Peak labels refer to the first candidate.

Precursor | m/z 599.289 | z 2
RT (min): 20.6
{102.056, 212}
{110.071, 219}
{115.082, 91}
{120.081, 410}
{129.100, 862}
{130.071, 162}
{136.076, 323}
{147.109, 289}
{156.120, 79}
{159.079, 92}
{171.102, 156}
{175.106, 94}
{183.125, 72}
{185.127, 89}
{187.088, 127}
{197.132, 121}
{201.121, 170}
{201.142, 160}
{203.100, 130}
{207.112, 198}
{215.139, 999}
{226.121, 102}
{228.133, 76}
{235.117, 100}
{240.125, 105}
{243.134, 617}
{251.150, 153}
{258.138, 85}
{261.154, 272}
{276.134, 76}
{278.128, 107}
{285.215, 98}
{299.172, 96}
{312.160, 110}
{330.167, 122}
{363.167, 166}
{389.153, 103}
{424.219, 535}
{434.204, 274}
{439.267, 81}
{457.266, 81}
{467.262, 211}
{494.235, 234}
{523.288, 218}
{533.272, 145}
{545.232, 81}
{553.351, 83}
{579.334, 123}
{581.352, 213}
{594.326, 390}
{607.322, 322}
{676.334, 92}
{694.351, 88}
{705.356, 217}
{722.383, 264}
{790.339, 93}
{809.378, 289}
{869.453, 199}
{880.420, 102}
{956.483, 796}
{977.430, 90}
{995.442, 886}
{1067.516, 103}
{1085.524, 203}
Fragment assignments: 102.056 is imm. E, 110.071 is imm. H, 185.127 is y2-H2O+, 251.150 is b2+, 494.235 is b4+, 607.322 is b5+, 676.334 is b6-H2O+, 694.351 is b6+, 809.378 is b7+, 880.420 is b8+, 977.430 is b9-H2O+, 995.442 is b9+
Match: HLENISDADIA
Estimated probability: 0.99
PTMs: none | Elemental formula: C50H80N14O20 | Calculated monoisotopic mass: 1196.5673 Da | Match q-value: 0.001 | Observed mass: 1196.563 Da

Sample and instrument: For digestion, trypsin was used.